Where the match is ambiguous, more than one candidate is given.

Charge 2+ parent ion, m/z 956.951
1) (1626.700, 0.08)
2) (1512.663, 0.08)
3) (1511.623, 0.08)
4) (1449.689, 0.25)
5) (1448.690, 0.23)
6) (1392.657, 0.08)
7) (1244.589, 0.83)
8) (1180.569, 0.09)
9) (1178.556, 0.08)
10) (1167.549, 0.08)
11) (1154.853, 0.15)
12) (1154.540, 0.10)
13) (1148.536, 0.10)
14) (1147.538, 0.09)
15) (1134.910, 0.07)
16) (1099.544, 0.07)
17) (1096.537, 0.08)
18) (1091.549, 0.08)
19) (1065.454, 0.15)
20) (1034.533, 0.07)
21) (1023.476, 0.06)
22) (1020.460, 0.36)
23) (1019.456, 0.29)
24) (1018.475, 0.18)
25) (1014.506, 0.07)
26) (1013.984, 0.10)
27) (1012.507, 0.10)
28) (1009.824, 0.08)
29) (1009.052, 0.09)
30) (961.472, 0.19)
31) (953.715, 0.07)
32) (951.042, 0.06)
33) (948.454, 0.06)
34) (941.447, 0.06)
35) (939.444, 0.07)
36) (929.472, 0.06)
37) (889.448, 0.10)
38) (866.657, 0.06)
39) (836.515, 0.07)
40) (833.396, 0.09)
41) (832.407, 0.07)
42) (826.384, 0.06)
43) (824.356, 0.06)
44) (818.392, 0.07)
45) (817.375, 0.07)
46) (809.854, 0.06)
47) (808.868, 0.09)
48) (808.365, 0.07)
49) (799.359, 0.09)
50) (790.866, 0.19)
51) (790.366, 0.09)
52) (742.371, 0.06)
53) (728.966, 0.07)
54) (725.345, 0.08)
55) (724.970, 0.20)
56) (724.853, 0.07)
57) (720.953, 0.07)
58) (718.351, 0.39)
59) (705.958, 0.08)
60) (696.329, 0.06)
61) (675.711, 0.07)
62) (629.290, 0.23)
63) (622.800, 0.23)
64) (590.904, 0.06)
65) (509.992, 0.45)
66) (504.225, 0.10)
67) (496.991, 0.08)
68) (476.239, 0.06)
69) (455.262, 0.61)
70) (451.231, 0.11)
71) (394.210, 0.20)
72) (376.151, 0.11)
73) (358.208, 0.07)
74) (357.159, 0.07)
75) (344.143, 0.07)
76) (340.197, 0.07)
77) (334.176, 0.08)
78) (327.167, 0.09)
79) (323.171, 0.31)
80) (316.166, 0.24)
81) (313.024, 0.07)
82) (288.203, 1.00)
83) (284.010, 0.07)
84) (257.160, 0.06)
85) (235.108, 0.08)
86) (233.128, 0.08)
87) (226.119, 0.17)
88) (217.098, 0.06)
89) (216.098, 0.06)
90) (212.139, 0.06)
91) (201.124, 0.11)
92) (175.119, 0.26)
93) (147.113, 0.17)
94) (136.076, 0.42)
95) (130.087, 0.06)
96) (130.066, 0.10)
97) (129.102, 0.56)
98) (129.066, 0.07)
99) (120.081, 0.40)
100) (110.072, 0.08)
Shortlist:
* FSVMGFPADKDWEDIR	99%
PTMs: none | Molecular formula: C87H125N21O26S | Theoretical neutral mass: 1911.8825 Da | Backbone bonds with an ion: 10 of 15 | Protein match: Cyclin-dependent kinase 19 (CDK19, Q9BWU1) | Position in protein: 256-271 | Organism: Homo sapiens | Measured neutral mass: 1911.887 Da
Fragment annotation:
288.203: y2
1244.589: y10
120.081: immonium F
718.351: y5
175.119: y1
1449.689: y12 13C
316.166: b3-H2O
1448.690: y12
622.800: y10^2+
961.472: y7
1148.536: y9 13C
504.225: b5-H2O
790.366: y13^2+
1147.538: y9
334.176: b3
235.108: b2
724.853: y12^2+
217.098: b2-H2O
696.329: y11^2+

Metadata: Taxon: Homo sapiens. Method used for fragmentation: HCD.